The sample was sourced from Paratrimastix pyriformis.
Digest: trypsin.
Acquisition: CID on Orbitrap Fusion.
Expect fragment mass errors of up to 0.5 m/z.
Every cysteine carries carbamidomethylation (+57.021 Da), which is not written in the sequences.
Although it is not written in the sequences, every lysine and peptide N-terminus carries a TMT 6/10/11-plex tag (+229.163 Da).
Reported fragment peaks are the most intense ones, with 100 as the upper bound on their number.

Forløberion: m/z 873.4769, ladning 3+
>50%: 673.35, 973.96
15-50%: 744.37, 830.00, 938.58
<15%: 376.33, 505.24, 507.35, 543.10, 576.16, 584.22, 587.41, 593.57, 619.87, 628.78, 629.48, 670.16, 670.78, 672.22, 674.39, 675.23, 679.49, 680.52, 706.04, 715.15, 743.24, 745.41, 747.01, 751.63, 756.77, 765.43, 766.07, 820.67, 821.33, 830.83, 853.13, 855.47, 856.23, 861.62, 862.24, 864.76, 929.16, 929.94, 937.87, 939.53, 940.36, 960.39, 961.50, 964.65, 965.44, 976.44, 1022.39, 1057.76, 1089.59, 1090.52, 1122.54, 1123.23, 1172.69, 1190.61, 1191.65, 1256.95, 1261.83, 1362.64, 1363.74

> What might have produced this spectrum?
KPAEEATATATESEAPAEK (high, 99%)

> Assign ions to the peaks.
376.33: y1, 505.24: y2, 593.57: b7 2+, 628.78: b8 2+, 673.35: y4, 674.39: y4 isotope, 679.49: b9 2+, 706.04: b10-H2O 2+, 715.15: b10 2+, 744.37: y5, 745.41: y5 isotope, 765.43: b11 2+, 821.33: b12-H2O 2+ or b12-NH3 2+, 830.00: b12 2+, 855.47: y6-H2O, 929.16: b14-H2O 2+, 937.87: b14 2+, 960.39: y7, 961.50: y7 isotope, 964.65: b15-H2O 2+, 973.96: b15 2+, 1057.76: b17 2+, 1089.59: y8, 1090.52: y8 isotope, 1190.61: y9, 1191.65: y9 isotope

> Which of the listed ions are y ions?
y1, y2, y4, y5, y7, y8 and y9.

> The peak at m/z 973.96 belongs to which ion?
m/z 973.96 is b15 2+: the first 15 residues (KPAEEATATATESEA), charge 2+.

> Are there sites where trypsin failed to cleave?
It has none.

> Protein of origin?
Response regulator (PAPYR_5557, A0ABQ8UH70), residues 2669 to 2687.